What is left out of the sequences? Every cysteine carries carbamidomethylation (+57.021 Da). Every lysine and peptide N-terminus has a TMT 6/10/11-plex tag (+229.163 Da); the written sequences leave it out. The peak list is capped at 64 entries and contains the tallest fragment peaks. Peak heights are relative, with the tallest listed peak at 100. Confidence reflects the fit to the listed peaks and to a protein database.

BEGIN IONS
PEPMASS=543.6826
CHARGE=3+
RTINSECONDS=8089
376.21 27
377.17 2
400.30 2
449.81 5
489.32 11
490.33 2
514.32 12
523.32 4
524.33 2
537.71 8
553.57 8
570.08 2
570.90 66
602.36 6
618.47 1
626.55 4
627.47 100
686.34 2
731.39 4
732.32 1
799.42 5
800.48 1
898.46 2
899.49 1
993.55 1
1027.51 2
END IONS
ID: SKGVYFIK - 0.99
Modified residues: only the fixed ones
Molecular formula: C70[13C]12H132N13[15N]3O17
Theoretical neutral mass: 1628.0270 Da
Precursor error: -0.6 ppm
Matched intensity: 84%
Source protein: Dynein axonemal heavy chain 17 (DNAH17, Q9UFH2)
Protein positions: 74-81
Organism: Homo sapiens
Precursor neutral mass: 1628.026 Da
Residues whose order the peaks leave open: S1-G3
Peaks accounted for: 376.21 = y1, 377.17 = y1 isotope, 449.81 = y5++, 489.32 = y2, 490.33 = y2 isotope, 537.71 = parent-H2O+++, 570.90 = b6++, 627.47 = b7++, 731.39 = b3, 732.32 = b3 isotope, 799.42 = y4, 800.48 = y4 isotope, 898.46 = y5, 899.49 = y5 isotope, 993.55 = b5

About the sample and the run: This sample is of Homo sapiens origin. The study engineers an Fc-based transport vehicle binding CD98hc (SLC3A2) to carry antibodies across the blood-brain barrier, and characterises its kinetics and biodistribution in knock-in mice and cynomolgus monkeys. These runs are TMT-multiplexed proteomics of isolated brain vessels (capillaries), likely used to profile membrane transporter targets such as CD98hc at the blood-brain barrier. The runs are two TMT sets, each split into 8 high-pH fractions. Digestion protease: trypsin. Fragmentation: CID; instrument: Orbitrap Fusion. Expect fragment mass errors of up to 0.5 m/z.